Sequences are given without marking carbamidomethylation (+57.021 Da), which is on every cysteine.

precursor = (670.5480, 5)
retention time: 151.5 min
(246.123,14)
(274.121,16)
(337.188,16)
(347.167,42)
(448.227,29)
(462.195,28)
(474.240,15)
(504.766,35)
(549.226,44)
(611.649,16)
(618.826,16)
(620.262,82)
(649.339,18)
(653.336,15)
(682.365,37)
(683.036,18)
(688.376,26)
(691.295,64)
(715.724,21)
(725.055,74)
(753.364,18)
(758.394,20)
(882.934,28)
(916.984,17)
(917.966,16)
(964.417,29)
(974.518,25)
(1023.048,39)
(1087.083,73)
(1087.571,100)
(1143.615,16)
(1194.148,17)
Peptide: LRDELMHLIDVERPDIVQIVSWAASN[+0.9840]GDR
How sure: 99%
Modified residues: deamidation on N26; Formula: C145H234N42O47S; Theoretical neutral mass: 3347.6932 Da; Precursor mass error: +3.1 ppm; Backbone bonds with an ion: 15 of 28; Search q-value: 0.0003; Protein match: Transcription elongation factor GreB (greB, Q1LQ31); Position in protein: 40-68; Species: Cupriavidus metallidurans; Measured neutral mass: 3347.704 Da; Residues whose order the peaks leave open: L1-M6, I9-D10, V11-D15, S21-W22, G27-R29
Assignments:
y3 347.17
y4 462.20
y5 549.23
y6 620.26
y7 691.30
y9 964.42
b6 758.39
b7^2 448.23
b8^2 504.77
b10^2 618.83
b15^2 916.98
b15^3 611.65
b16^3 649.34
b17^2 1023.05
b17^3 682.37
b18^2 1087.08
b18^3 725.06
b19^2 1143.62
int SW-CO 246.12
int SW 274.12

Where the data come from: This sample is of Cupriavidus metallidurans CH34 origin. The sample: medium: Tris-buffered mineral salt medium with sodium gluconate. Enzyme: trypsin. Data were collected with HCD fragmentation on Orbitrap Exploris 480.